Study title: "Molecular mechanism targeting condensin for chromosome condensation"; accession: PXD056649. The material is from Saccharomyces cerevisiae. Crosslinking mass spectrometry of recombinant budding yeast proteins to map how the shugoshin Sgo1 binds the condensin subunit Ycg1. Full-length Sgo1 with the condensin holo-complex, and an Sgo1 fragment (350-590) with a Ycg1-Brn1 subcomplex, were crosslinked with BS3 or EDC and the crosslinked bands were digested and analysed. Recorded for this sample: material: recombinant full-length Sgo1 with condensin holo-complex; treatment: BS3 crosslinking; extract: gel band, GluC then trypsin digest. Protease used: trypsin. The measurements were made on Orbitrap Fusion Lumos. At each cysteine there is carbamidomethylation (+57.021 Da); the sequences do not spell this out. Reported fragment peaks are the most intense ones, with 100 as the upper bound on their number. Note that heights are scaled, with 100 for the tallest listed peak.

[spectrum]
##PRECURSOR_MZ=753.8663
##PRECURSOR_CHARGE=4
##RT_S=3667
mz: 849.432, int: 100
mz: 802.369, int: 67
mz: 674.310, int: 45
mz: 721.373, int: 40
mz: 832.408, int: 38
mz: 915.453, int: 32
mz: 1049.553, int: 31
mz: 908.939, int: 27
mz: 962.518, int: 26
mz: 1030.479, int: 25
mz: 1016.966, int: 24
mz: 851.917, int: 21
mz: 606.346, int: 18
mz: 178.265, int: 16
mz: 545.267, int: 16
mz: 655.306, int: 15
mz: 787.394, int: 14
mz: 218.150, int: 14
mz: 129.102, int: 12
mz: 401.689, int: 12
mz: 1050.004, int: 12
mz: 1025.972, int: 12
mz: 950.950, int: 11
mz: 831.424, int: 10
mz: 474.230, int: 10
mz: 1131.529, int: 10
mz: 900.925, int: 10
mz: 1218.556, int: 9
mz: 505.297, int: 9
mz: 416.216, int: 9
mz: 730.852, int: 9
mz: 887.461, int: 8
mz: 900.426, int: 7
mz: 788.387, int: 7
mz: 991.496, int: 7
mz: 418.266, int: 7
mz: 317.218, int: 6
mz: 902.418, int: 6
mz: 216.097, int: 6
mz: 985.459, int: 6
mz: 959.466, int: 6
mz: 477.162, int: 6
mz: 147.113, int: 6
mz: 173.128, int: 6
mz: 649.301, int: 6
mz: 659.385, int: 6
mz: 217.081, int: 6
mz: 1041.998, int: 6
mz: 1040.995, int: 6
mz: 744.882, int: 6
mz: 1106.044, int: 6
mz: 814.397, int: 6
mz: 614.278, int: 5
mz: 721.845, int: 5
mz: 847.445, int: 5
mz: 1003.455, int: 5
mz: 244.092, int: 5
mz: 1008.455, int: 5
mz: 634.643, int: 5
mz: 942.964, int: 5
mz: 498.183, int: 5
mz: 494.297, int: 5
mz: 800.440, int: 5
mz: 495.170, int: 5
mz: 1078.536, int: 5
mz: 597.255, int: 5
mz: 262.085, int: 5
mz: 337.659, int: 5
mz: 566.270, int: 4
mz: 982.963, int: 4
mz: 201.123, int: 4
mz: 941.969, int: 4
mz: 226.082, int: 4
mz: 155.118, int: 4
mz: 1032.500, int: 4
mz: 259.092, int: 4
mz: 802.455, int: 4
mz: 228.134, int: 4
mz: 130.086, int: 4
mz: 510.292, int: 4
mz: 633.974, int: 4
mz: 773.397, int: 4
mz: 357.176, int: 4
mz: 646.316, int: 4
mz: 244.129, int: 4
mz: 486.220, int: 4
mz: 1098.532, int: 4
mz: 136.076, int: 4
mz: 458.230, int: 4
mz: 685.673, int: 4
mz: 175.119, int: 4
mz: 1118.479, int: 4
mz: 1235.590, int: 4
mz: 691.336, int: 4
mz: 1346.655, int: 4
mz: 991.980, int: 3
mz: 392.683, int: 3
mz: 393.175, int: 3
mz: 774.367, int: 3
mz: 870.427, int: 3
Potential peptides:
1. TRSEAEQIDTSKNLENM[Oxidation]SIQDTSTVAK (confidence 0.99)
Modifications: oxidation on M17; Formula: C121H206N36O51S; Calculated monoisotopic mass: 3011.4353 Da; Explained intensity: 76%; Cleavages seen: 23 of 26; Taxon: Saccharomyces cerevisiae; Neutral mass: 3011.436 Da
Fragment ions: y1-H2O (129.102), y1-NH3 (130.086), y1 (147.113), y2-NH3 (201.123), internal-EN-CO (216.097), internal-SE (217.081), y2 (218.150), internal-EN-H2O (226.082), internal-NL (228.134), internal-EN (244.092), internal-NM[Oxidation] (262.085), y3 (317.218), b6++ (337.659), internal-QID (357.176), b7-H2O++ (392.683), b7-NH3++ (393.175), b7++ (401.689), y8-H2O++ (416.216), y4 (418.266), b8++ (458.230), b4 (474.230), internal-EQID (486.220), y5 (505.297), b5 (545.267), b10++ (566.270), y6 (606.346), a6 (646.316), b17+++ (655.306), b6 (674.310), y7 (721.373), b13-H2O++ (721.845), b13++ (730.852), b14++ (787.394), b7 (802.369), y8-H2O (831.424), y8-NH3 (832.408), y8 (849.432), b15++ (851.917), a8 (887.461), b16-NH3++ (900.426), b16-NH3++ M+1 (900.925), b16++ (908.939), b8 (915.453), y9 (962.518), y18++ (991.980), b18-H2O++ (1016.966), b18++ (1025.972), b9 (1030.479), y19-NH3++ (1040.995), y10 (1049.553), y20++ (1106.044), b10 (1131.529), b11 (1218.556), b12 (1346.655)